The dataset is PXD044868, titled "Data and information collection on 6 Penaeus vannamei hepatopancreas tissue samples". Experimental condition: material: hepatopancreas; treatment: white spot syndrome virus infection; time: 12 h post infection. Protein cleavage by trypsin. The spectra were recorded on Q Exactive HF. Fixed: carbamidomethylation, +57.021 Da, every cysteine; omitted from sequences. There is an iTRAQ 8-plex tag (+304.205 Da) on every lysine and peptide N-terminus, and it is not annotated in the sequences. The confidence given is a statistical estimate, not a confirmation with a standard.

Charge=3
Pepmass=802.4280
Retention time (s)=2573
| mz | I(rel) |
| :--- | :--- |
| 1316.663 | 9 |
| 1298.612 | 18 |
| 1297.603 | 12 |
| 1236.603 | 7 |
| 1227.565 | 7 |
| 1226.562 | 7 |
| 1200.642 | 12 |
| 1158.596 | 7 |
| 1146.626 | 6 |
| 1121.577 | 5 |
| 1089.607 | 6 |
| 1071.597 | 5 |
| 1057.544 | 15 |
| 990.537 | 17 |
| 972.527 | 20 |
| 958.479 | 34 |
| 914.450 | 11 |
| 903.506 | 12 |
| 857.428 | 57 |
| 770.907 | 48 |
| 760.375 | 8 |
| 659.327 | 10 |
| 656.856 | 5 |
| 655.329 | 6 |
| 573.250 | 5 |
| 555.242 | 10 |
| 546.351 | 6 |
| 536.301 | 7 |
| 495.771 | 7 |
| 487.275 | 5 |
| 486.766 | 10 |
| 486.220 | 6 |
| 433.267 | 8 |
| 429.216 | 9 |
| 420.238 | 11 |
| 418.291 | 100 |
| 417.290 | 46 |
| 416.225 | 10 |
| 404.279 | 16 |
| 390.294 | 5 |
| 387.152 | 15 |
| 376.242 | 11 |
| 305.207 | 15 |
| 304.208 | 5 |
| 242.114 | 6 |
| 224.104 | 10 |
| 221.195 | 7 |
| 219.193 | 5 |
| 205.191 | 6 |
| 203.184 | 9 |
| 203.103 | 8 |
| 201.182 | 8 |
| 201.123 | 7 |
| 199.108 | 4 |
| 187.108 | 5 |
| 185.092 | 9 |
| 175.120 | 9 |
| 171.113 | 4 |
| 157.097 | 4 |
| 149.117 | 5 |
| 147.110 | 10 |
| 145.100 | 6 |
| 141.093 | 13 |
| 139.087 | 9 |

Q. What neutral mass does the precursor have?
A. 2404.262 Da, i.e. (m/z − 1.00728) × 3.

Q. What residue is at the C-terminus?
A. S (serine).

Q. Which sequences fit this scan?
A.
1) LPSSDVSVGTTVTPTGWGRPS (secure, 99%)

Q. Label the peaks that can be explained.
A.
* 418.291 = b1
* 857.428 = y8
* 958.479 = y9
* 972.527 = b7-H2O
* 990.537 = b7
* 1057.544 = y10
* 387.152 = internal PSSD
* 903.506 = b6
* 659.327 = y6
* 416.225 = y4
* 429.216 = y8++
* 1316.663 = y13
* 185.092 = y2-H2O
* 760.375 = y7
* 203.103 = y2
* 201.123 = internal TV
* 1158.596 = y11
* 486.220 = internal PSSDV
* 1089.607 = b8
* 655.329 = internal PTGWGR
* 1146.626 = b9
* 187.108 = internal VS
* 1071.597 = b8-H2O
* 573.250 = internal PSSDVS
* 171.113 = internal TP-CO
* 199.108 = internal TP
* 157.097 = internal VG

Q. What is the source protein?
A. Chymotrypsin BI (Q00871), residues 153 to 173; number of other genes with the same peptide: 1.

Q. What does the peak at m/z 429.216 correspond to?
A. Ion: y8++. m/z: 429.216. Corresponds to the last 8 residues (PTGWGRPS), charge 2+.